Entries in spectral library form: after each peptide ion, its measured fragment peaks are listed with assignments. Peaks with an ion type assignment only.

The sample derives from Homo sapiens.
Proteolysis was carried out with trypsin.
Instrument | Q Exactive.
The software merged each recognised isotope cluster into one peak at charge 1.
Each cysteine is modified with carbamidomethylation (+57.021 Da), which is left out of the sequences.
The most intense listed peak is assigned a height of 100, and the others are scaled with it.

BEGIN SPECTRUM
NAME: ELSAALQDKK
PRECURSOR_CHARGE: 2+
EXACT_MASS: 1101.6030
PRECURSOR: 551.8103
mass/charge  norm. int.  annotation
    102.055           5          a1
    129.102          21      y1-H2O
    130.085           8      y1-NH3
    131.081           4 internal SA-CO
    147.112          17          y1
    159.076           7 internal SA
    215.138          60          a2
    225.122           9      b2-H2O
    243.133           9          b2
    275.207           6          y2
    312.154           4      b3-H2O
    383.191          13      b4-H2O
    390.233           7          y3
    428.213           5 internal ALQD
    454.227          13      b5-H2O
    501.266           4      y4-NH3
    518.293           9          y4
    631.374          22          y5
    702.412          17          y6
    773.447          16          y7
    842.467           4      y8-H2O
    860.479         100          y8
    973.565           6          y9
END SPECTRUM
Probability: 0.99

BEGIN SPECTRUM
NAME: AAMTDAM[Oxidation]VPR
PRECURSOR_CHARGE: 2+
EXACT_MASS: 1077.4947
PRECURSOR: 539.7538
mass/charge  norm. int.  annotation
    104.053          87      imm. M
    115.087          47          a2
    143.081          40          b2
    175.118         100          y1
    589.315          44          y5
    704.333          32          y6
    805.385          58          y7
    872.423          22    y8-CH4SO
    918.412          26      y8-H2O
    936.429          26          y8
END SPECTRUM
Probability: 0.99